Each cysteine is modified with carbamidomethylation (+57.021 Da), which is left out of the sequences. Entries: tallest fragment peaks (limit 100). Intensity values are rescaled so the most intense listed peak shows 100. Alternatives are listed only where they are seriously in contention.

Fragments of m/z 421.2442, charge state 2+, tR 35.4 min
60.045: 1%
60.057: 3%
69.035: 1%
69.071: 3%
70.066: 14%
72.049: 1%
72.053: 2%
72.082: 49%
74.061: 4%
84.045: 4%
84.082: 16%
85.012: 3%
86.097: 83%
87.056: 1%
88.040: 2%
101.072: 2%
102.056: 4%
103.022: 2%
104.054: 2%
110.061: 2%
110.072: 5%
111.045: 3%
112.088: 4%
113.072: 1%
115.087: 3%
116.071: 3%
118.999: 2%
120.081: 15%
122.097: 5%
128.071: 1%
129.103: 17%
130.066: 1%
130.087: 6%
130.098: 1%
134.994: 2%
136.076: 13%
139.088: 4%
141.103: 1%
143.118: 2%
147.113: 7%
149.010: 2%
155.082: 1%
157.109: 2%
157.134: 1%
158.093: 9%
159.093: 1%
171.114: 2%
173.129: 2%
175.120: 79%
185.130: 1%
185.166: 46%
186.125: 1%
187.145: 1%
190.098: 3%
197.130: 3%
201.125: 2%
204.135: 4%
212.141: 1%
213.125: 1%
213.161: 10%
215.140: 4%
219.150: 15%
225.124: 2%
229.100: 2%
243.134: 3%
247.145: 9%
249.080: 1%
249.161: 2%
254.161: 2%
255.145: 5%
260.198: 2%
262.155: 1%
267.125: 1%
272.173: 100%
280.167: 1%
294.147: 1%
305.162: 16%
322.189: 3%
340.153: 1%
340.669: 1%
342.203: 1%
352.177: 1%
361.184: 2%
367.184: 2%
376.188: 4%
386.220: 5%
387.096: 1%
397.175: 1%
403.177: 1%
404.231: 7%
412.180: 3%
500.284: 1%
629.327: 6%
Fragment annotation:
| m/z | ion |
|---|---|
| 175.120 | y(1) +R |
| 272.173 | y(2) +P |
| 500.284 | y(4) +LD |
| 629.327 | y(5) +E |
| 213.161 | b(2) +VI |
| 342.203 | b(3) +E |
| 157.109 | y(1)-H2O |
| 158.093 | y(1)-NH3 |
| 254.161 | y(2)-H2O |
| 255.145 | y(2)-NH3 |
| 185.166 | a(2) |
| 215.140 | int. IE-CO |
| 225.124 | int. IE-H2O |
| 243.134 | int. IE |
| 70.066 | P immonium |
| 72.082 | V immonium |
| 84.045 | E-H2O immonium |
| 86.097 | L/I immonium |
| 88.040 | D immonium |
| 102.056 | E immonium |
| 112.088 | R-NH3 immonium |
Proposed peptides:
1) VIELDPR - 0.75

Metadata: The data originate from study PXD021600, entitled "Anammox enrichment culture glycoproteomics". The study's record names Candidatus Kuenenia stuttgartensis and Candidatus Brocadia sapporoensis. The peptides result from digestion with trypsin. Setup: Q Exactive, HCD.